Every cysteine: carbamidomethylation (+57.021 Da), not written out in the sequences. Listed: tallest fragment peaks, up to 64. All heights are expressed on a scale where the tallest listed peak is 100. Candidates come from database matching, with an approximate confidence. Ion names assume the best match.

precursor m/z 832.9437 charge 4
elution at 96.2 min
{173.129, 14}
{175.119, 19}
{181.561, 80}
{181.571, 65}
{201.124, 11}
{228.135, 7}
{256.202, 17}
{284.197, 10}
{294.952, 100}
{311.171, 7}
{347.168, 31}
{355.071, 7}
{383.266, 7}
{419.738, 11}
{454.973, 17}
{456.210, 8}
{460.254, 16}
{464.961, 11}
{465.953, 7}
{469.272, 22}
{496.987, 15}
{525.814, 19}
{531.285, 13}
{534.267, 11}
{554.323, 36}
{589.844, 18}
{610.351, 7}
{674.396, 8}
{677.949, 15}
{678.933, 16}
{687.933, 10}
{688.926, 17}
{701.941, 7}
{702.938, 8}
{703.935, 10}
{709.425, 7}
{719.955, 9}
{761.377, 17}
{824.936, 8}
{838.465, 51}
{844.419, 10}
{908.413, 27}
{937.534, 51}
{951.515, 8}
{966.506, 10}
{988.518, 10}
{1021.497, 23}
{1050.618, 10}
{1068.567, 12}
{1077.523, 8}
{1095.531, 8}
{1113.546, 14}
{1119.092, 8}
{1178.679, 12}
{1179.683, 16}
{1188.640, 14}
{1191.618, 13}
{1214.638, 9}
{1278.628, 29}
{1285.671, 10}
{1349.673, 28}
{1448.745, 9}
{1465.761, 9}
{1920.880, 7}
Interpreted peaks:
mz,ion
175.119,y1 +R
347.168,y3 +GD
460.254,y4 +I
531.285,y5 +A
761.377,y7 +TE
908.413,y8 +M(+15.99)
1021.497,y9 +L
1191.618,y10 +K(+42.01)
1278.628,y11 +S
1349.673,y12 +A
1448.745,y13 +V
284.197,b2 +K(+42.01)L
383.266,b3 +V
709.425,b7
838.465,b8 +E
419.738,b8 2+
937.534,b9 +V
469.272,b9 2+
1050.618,b10 +I
525.814,b10 2+
554.323,b11 2+ +G
1178.679,b12 +A
589.844,b12 2+
844.419,y8-CH4SO
1214.638,y11-CH4SO
1285.671,y12-CH4SO
256.202,a2
173.129,int TV-CO
201.124,int TV
228.135,int GAV
1179.683,b12 isotope
Match: K(+42.01)LVGPTAEVIGAVSGGVDSTVASK(+42.01)LM(+15.99)TEAIGDR (moderate)

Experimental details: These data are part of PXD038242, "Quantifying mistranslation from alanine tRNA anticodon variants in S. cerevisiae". The specimen is from Saccharomyces cerevisiae. The peptides result from digestion with trypsin. The peptide ions were fragmented by HCD; the mass spectrometer was Orbitrap Eclipse.